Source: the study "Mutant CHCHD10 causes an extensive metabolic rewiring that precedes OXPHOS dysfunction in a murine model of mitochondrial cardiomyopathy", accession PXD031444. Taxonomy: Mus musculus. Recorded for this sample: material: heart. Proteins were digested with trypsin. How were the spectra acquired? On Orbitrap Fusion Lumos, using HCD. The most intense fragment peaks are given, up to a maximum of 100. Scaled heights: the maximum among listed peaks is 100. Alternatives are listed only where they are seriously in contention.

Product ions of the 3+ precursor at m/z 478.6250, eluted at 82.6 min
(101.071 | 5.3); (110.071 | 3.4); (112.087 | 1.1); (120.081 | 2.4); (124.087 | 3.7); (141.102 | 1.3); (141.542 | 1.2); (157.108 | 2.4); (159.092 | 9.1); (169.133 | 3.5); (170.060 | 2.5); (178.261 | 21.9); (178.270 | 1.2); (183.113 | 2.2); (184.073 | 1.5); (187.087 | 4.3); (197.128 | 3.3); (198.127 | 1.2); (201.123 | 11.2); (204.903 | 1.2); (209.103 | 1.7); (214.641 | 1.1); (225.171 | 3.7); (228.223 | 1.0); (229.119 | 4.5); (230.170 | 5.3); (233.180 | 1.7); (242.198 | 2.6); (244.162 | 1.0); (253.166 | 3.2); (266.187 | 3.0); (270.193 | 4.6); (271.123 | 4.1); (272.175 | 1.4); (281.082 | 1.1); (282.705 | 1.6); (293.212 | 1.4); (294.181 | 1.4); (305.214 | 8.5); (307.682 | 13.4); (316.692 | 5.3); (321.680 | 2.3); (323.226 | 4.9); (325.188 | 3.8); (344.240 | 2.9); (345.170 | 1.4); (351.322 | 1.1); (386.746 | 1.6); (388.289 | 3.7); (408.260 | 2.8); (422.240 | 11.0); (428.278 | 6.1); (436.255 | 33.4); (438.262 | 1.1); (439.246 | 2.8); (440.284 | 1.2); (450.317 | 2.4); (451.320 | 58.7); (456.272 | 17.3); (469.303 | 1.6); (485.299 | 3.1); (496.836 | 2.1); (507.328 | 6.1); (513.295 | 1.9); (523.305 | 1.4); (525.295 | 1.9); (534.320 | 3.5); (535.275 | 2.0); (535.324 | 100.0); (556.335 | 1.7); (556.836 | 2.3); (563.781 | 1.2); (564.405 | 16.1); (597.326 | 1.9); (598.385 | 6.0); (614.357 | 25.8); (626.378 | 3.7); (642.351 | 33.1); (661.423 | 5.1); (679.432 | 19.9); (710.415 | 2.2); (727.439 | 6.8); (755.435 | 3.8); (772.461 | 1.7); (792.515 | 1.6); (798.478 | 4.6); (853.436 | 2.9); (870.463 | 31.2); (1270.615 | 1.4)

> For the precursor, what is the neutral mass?
1432.853 Da = 3 × (m/z − 1.00728).

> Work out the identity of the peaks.
ion	m/z
imm R-NH3	112.087
imm W	159.092
a2	242.198
b2-NH3	253.166
b2	270.193
y2 2+	282.705
whole tag	305.214
b4 2+	321.680
a3	428.278
b3-H2O	438.262
b3-NH3	439.246
y1	451.320
b3	456.272
y2	564.405
a4	614.357
b4	642.351
y3-H2O	661.423
y3	679.432
a5	727.439
b5	755.435
y4	792.515
b6-NH3	853.436
b6	870.463

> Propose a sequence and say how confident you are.
* RLWWLDLK(+304.21), 99%